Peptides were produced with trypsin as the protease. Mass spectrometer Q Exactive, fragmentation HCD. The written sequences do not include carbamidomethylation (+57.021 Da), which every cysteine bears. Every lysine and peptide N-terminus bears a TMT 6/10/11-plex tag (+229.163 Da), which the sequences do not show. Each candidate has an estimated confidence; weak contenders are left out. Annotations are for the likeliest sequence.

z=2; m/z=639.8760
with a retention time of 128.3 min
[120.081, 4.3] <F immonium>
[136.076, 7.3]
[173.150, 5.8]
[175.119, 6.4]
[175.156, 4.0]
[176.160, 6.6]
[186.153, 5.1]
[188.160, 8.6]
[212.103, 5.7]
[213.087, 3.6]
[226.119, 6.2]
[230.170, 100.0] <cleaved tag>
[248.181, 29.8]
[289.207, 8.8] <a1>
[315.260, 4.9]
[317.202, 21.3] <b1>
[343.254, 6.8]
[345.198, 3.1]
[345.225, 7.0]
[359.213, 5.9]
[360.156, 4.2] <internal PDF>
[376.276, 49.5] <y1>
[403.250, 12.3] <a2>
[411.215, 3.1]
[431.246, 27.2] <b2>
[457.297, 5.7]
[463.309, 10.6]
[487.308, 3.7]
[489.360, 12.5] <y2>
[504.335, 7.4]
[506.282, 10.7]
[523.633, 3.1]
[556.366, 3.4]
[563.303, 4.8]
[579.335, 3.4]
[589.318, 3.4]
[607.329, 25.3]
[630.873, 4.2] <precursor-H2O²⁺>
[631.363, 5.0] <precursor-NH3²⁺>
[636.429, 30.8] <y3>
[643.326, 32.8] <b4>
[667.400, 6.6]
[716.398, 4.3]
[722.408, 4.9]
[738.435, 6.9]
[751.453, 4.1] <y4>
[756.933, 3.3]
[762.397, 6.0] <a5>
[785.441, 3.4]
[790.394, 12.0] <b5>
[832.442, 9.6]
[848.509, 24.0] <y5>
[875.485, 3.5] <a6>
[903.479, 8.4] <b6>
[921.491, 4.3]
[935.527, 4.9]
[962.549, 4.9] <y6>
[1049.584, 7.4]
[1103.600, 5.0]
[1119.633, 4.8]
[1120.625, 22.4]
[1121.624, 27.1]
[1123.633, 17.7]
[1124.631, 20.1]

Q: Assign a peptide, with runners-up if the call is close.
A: SNPDFLK 99%

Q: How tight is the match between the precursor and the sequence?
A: A theoretical m/z of 639.8765 puts the error at -0.8 ppm.